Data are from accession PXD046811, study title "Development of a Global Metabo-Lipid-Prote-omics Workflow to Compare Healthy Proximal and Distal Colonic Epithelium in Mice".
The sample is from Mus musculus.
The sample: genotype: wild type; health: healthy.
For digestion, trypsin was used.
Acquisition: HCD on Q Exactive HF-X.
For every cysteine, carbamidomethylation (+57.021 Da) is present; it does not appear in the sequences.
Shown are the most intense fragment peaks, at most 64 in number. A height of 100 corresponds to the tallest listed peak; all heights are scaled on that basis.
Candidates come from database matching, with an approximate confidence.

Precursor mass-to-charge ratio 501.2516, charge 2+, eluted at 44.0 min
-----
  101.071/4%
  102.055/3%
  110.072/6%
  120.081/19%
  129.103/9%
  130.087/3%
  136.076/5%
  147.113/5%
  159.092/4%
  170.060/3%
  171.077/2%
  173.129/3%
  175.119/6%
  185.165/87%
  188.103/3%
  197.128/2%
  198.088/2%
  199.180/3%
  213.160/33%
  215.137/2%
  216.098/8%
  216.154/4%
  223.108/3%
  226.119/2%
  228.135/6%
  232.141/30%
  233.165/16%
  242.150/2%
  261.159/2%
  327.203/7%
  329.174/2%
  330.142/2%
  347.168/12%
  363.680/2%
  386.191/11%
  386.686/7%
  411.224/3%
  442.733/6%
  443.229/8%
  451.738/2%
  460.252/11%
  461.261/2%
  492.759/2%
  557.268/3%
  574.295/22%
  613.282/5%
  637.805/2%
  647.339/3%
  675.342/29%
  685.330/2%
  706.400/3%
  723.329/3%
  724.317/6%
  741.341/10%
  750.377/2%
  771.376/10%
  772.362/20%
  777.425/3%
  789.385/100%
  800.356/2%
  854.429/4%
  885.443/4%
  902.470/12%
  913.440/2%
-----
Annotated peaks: y1 +K = 147.113, y3 +TY = 411.224, y5 +SD = 613.282, y6 +Q = 741.341, y7 +L = 854.429, b2 +FL = 261.159, y1-H2O = 129.103, y1-NH3 = 130.087, y6-H2O = 723.329, y6-NH3 = 724.317, a2 = 233.165, immonium Q = 101.071, immonium F = 120.081, immonium Y = 136.076
Proposed peptide: FLQSDTYK 90%
Modifications: none
Mass error: +2.1 ppm
Share of listed intensity explained: 16%
Bonds covered: 5 of 7
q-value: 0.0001
Observed mass: 1000.489 Da